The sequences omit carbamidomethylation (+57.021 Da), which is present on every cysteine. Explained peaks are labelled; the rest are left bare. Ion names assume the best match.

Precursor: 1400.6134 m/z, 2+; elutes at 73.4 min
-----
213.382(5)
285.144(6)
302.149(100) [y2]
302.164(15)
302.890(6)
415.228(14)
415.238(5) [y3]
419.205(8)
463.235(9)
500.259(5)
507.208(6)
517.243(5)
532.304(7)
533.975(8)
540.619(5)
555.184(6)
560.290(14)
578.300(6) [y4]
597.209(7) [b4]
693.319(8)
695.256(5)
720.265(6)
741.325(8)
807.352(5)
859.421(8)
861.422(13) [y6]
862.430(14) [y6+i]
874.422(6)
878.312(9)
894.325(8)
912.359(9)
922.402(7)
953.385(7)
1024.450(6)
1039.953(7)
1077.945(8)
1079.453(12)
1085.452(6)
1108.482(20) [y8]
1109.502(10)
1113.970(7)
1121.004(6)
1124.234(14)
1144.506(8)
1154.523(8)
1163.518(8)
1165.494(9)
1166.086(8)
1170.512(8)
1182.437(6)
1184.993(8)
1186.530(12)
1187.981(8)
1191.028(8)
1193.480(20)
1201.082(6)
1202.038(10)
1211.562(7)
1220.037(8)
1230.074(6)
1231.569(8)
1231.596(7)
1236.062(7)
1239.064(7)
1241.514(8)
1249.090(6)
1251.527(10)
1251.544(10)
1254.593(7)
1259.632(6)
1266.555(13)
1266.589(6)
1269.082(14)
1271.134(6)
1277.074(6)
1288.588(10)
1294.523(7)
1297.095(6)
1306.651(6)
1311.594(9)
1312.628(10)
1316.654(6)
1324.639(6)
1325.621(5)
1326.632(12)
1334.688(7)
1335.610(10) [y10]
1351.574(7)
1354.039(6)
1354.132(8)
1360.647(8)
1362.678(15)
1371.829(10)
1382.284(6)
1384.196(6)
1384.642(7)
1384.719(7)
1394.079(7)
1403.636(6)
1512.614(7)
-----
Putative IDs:
1) YSCWPDTPANTTANISCPWYLPW (90%)
Mods: only the fixed ones
Elemental formula: C129H174N30O37S2
Intensity explained: 19%
Bond coverage: 7 of 22
Protein match: Glucagon receptor (GCGR, P47871)
Protein positions: 65-87
Neutral mass: 2799.212 Da
Peptide ends: one end was not made by the enzyme
Order not fixed by the main ion series: Y1-W4, P5-A13, N14-I15, S16-C17, P18-W19, P22-W23

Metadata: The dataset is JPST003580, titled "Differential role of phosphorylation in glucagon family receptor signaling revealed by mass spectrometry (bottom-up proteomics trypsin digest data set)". Organism(s): Homo sapiens. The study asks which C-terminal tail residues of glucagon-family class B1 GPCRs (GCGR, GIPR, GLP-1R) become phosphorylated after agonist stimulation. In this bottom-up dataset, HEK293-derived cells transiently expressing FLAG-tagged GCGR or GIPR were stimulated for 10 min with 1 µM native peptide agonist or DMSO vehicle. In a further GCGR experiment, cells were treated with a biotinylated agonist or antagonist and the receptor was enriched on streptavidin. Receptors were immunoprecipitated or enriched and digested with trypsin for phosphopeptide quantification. Experimental condition: strain: FreeStyle 293-F; material: cells; treatment: vehicle (DMSO); time: 10 min. Proteolysis was carried out with trypsin.